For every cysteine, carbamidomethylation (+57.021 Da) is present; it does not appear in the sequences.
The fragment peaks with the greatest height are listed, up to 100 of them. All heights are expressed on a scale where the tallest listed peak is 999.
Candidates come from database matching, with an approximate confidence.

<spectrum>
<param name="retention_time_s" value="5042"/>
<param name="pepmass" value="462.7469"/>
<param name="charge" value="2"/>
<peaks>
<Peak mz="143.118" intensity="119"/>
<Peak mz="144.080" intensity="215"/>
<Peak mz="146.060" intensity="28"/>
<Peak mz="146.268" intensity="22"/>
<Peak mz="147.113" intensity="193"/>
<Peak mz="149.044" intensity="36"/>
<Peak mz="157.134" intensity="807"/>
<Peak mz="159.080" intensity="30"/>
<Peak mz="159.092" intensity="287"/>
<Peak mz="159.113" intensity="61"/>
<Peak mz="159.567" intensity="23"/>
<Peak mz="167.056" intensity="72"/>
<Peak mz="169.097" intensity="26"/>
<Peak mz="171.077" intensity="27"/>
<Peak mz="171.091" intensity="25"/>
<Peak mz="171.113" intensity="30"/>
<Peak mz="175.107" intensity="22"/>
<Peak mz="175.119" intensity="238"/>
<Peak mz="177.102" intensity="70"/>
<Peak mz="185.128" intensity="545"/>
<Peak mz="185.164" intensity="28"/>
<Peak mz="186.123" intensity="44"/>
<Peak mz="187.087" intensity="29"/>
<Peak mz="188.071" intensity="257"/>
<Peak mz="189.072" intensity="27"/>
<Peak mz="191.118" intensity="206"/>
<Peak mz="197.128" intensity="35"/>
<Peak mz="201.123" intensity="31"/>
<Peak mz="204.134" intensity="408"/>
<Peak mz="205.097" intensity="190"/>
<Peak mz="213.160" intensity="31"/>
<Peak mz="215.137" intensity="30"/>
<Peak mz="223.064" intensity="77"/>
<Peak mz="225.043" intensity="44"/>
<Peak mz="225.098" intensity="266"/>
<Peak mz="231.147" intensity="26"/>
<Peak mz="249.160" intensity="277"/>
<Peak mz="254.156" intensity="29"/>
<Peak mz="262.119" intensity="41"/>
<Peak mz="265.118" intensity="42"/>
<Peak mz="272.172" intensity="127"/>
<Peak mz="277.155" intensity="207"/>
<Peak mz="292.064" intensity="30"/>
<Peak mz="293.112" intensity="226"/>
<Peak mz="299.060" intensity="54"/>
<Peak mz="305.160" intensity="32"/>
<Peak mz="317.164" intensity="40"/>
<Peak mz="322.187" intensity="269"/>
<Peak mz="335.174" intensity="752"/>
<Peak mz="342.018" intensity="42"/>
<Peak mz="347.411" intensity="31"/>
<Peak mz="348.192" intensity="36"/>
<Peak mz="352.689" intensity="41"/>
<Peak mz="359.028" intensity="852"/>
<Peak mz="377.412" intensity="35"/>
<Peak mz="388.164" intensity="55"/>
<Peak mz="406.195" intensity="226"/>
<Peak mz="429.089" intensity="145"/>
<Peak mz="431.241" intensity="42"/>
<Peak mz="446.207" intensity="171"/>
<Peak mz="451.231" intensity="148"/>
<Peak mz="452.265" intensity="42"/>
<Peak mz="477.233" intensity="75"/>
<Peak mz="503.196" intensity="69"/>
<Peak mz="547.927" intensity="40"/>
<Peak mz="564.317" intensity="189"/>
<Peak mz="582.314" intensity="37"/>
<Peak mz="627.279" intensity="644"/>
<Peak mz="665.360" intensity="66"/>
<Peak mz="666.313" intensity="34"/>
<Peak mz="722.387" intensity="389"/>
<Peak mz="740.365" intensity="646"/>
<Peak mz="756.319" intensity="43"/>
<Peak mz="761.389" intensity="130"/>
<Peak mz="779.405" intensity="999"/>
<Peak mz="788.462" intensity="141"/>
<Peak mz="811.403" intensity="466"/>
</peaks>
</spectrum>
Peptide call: LALYEMGK
Probability correct: 99%
Alternatives: -
Mods: none
Molecular formula: C42H69N9O12S
Calculated mass: 923.4786 Da
Share of listed intensity explained: 40%
Bond coverage: 6 of 7
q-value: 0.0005
Neutral mass: 923.479 Da
Order taken from the database: Y4-E5
Peak labels: 147.113 [y1], 204.134 [y2], 335.174 [y3], 627.279 [y5], 740.365 [y6], 811.403 [y7], 185.128 [b2], 186.123 [y2-H2O], 317.164 [y3-H2O], 446.207 [y4-H2O], 157.134 [a2], 348.192 [internal-ALY], 406.195 [internal-LYE], 477.233 [internal-ALYE]

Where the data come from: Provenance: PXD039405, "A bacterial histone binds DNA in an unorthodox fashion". Sample conditions: organism: Bdellovibrio bacteriovorus; material: cells; extract: whole cell extract; method: Q Exactive, HCD, 120 min gradient. Proteins were proteolysed with trypsin. Fragmentation by HCD.